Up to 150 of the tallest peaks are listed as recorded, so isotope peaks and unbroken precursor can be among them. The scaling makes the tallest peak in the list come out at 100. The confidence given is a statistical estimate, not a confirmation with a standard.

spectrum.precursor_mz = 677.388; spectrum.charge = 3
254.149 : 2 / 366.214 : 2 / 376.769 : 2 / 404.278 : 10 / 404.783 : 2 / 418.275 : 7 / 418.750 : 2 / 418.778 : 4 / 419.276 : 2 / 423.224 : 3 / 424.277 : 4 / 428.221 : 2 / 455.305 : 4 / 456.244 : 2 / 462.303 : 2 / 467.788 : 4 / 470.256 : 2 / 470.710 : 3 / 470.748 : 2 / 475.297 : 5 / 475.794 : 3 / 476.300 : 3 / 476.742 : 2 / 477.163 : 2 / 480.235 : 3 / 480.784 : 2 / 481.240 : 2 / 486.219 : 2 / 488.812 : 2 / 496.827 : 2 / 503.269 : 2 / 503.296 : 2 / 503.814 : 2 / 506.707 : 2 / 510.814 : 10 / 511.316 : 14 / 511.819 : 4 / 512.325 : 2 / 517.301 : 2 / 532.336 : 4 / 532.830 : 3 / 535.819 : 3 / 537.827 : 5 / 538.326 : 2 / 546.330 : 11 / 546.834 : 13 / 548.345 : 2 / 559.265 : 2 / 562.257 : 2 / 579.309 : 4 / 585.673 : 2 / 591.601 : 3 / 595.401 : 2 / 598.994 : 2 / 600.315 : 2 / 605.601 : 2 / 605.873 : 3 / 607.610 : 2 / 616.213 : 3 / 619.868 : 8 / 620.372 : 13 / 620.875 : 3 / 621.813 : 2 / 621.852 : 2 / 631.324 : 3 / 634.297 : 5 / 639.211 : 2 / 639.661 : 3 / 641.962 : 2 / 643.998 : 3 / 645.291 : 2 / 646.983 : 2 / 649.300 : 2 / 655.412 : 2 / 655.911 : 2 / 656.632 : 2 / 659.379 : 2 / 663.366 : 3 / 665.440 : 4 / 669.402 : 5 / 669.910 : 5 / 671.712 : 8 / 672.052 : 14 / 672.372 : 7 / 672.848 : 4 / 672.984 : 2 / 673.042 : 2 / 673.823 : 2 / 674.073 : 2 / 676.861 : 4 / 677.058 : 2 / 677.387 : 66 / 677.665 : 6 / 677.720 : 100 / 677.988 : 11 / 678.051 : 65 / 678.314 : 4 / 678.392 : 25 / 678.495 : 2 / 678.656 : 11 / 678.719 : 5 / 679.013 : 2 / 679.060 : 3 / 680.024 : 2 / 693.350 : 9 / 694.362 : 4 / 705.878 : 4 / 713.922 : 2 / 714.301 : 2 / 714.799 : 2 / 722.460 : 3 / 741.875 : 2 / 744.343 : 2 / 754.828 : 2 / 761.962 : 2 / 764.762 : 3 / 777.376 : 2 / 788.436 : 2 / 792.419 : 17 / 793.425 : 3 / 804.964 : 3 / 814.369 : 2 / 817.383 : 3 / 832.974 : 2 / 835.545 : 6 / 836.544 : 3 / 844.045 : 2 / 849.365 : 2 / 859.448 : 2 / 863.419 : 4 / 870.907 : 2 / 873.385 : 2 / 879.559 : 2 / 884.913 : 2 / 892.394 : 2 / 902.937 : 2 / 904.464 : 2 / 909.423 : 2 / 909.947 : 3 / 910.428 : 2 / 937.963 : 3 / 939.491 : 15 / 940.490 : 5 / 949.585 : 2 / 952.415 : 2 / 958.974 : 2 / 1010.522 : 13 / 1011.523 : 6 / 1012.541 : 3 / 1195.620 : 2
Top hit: IRKPVAGLNAAFVNVGFEK (confidence 98%)
PTMs: none; Calculated mass: 2029.1473 Da; Intensity explained: 56%; Bonds covered: 10 of 18; Neutral mass: 2029.142 Da
Labelled peaks: 418.275 b8++; 418.778 b8++ 13C; 419.276 b8++ 13C2; 423.224 y3; 475.297 b9++; 510.814 b10++; 546.330 b11++; 546.834 b11++ 13C; 579.309 y5; 619.868 b12++; 665.440 b6; 669.402 b13++; 669.910 b13++ 13C; 671.712 p-NH3+++; 672.052 p-NH3+++ 13C; 677.387 p+++; 677.720 p+++ 13C; 678.051 p+++ 13C2; 678.392 p+++ 13C3; 693.350 y6; 722.460 b7; 792.419 y7; 793.425 y7 13C; 835.545 b8; 836.544 b8 13C; 939.491 y8; 940.490 y8 13C; 949.585 b9; 1010.522 y9; 1011.523 y9 13C

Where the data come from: The sample was taken from Flavobacterium sp. F52. Sample conditions: material: whole cells; medium: minimal A medium with glucose. Cleavage enzyme: trypsin. The mass spectrometer used for acquisition was Orbitrap Fusion.